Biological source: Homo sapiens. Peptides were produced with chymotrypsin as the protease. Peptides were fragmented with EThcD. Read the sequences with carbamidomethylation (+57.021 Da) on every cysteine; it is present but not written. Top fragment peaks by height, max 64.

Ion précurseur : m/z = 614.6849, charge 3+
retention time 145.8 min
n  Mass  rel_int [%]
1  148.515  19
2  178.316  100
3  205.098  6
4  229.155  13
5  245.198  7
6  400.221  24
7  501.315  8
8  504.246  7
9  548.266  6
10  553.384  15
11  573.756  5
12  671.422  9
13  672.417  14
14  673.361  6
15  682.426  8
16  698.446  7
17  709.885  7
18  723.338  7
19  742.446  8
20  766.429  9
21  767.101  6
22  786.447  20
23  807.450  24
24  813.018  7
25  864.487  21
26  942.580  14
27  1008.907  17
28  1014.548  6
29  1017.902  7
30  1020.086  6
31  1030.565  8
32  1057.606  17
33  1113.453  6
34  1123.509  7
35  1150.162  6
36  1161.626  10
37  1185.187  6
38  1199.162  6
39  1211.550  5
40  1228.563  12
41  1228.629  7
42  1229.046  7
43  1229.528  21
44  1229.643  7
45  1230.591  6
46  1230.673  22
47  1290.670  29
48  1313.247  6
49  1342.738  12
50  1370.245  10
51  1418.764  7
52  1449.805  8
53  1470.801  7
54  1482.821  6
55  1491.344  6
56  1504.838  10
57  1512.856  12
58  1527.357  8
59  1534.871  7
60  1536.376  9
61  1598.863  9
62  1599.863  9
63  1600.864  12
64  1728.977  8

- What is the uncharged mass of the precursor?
  From (m/z − 1.00728) × 3 we get 1841.033 Da.

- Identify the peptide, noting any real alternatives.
  VKAGQAVDDFIEKLVPL (99%)

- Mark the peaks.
  229.155,y2+
698.446,y6+
553.384,z5+
682.426,z6+
942.580,z8+
1057.606,z9+
1342.738,z12+
1470.801,z13+
1598.863,z15+
807.450,b15++
245.198,c2+
501.315,c5+
671.422,c7+
786.447,c8+
1161.626,c11+
1290.670,c12+
1418.764,c13+
709.885,c13++
766.429,c14++
864.487,c16++
1599.863,z15+H+
1600.864,z15+H+ isotope

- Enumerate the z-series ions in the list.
  z5, z6, z8, z9, z12, z13 and z15.

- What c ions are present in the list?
  c2, c5, c7, c8, c11, c12, c13, c14 and c16.